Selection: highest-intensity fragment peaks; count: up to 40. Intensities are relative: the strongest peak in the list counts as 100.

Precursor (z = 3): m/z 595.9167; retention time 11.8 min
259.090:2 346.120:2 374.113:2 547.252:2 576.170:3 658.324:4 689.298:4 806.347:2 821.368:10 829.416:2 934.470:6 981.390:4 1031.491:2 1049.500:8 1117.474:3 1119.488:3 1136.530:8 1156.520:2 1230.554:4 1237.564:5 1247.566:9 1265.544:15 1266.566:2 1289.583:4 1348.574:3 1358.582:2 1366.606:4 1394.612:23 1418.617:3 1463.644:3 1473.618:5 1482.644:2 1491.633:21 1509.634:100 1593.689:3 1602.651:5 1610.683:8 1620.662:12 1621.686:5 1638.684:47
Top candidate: GYATHKYLDSEEDEE
Match probability: 99%
Other candidates: none close
Elemental formula: C76H108N18O32
Monoisotopic mass: 1784.7377 Da
Intensity explained: 77%
Backbone bonds with an ion: 7 of 14
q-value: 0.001
Protein match: Interferon alpha-inducible protein 6 (IFI6, P09912)
Residues: 116-130
Assigned peaks: 259.09 y2-H2O | 346.12 int SEE | 374.11 y3-H2O | 658.32 b6 | 689.30 b12-NH3²⁺ | 934.47 b8 | 1031.49 b9-H2O | 1049.50 b9 | 1119.49 b10-NH3 | 1136.53 b10 | 1247.57 b11-H2O | 1366.61 a12 | 1394.61 b12 | 1491.63 b13-H2O | 1509.63 b13 | 1610.68 a14 | 1620.66 b14-H2O | 1621.69 b14-H2O 13C | 1638.68 b14

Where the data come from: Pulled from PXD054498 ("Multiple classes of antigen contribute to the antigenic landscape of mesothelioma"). The material is from Homo sapiens. Sample details: material: pleural effusion cells; clinical group: epithelioid malignant pleural mesothelioma; extract: HLA class I peptides (W6/32 immunoprecipitation). Protease treatment was omitted before the peptides were measured. Instrument of acquisition: Bruker Daltonics timsTOF series.